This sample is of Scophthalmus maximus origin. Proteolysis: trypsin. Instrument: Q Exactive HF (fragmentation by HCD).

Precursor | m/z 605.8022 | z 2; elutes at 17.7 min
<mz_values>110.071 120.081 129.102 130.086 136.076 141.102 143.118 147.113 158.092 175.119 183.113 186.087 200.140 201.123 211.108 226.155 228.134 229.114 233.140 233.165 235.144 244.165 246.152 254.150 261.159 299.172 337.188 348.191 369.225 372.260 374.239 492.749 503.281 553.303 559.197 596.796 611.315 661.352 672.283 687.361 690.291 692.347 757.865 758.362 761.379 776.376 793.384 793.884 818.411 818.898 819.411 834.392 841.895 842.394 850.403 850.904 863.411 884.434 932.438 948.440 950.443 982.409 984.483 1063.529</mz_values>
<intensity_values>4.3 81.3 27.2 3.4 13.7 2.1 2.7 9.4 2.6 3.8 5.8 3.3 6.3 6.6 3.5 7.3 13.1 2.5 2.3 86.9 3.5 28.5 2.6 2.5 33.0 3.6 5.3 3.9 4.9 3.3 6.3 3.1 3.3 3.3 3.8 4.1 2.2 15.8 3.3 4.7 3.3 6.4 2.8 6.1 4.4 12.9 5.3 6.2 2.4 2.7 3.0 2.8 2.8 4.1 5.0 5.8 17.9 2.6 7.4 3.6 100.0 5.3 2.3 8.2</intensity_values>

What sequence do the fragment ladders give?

The precursor, m/z 605.8022 with charge state 2+, has neutral mass 1209.590 Da.

y-ion ladder, read starting at the C-terminus, from H2O plus a proton (19.018):
y1 147.113: +128.095 = K
y3 374.239: +227.126 = a gap, perhaps A + R, or L/I + N, or Q + V
y4 503.281: +129.042 = E
y6 661.352: +158.071 = a gap, perhaps A + S, or G + T
y7 776.376: +115.024 = D
y8 863.411: +87.035 = S
y10 1063.529: +200.118 = a gap, perhaps L/I + S, or T + V
Subtract the last y ion from the whole peptide (MH+): 147.07 = F

b ions in order from the N-terminus, measured from a proton (1.007):
b2 261.159: +260.152 = a gap, perhaps F + L/I
b3 348.191: +87.032 = S
b 950.443: +602.252 = a gap (residues unknown)
Step from the last b ion to MH+ less water: 242.14 = a gap, perhaps E + L/I, or K + N

Joining the ladders at b 261.159 and y 1063.529: 113.08 = L/I
Joining the ladders at b 950.443 and y 374.239: 113.08 = L/I
Joining the ladders at b 950.443 and y 147.113: 114.05 = N

Result: FLSSD<gap 158.071>ELNK, incomplete where a mass is shown. L = Leu or Ile.

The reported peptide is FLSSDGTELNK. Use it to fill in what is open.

158.071 Da is GT, whose residues add up to 158.069.
Its calculated mass is 1209.588 Da, and the precursor gives 1209.590.

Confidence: secure, 99%
Interpreted peaks:
- 120.081: Imm-F
- 129.102: y1-H2O
- 130.086: y1-NH3
- 147.113: y1
- 183.113: LS-H2O internal
- 200.140: LN-CO internal
- 201.123: LS internal
- 228.134: LN internal
- 233.165: a2
- 261.159: b2
- 348.191: b3
- 374.239: y3
- 503.281: y4
- 596.796: precursor-H2O 2+
- 661.352: y6
- 758.362: y7-H2O
- 776.376: y7
- 863.411: y8
- 932.438: b9-H2O
- 950.443: b9
- 1063.529: y10